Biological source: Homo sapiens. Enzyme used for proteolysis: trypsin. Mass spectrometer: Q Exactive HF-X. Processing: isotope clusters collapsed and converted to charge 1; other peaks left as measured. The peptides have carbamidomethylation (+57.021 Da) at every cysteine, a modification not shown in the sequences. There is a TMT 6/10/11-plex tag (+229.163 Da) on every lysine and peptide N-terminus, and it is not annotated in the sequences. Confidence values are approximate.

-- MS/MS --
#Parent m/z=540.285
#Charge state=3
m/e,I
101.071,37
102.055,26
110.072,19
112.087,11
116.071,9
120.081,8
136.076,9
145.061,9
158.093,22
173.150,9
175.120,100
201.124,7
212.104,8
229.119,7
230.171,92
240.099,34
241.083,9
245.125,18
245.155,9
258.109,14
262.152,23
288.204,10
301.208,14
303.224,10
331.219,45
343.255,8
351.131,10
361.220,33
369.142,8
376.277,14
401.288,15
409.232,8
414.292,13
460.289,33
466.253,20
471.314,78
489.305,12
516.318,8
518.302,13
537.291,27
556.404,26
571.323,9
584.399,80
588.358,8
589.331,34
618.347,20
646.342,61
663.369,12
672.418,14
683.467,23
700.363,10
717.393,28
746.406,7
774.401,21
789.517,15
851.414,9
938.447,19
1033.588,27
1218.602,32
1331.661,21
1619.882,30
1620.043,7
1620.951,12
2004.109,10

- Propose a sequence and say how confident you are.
  1. TWEQQQEVVSR (0.99)

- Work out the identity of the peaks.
  175.120 → y1 +R
262.152 → y2 +S
361.220 → y3 +V
460.289 → y4 +V
589.331 → y5 +E
717.393 → y6 +Q
331.219 → b1 +T
646.342 → b3 +WE
774.401 → b4 +Q
158.093 → y1-NH3
245.125 → y2-NH3
571.323 → y5-H2O
700.363 → y6-NH3
303.224 → a1
489.305 → a2
618.347 → a3
746.406 → a4
101.071 → immonium Q
102.055 → immonium E
112.087 → immonium R-NH3
230.171 → cleaved tag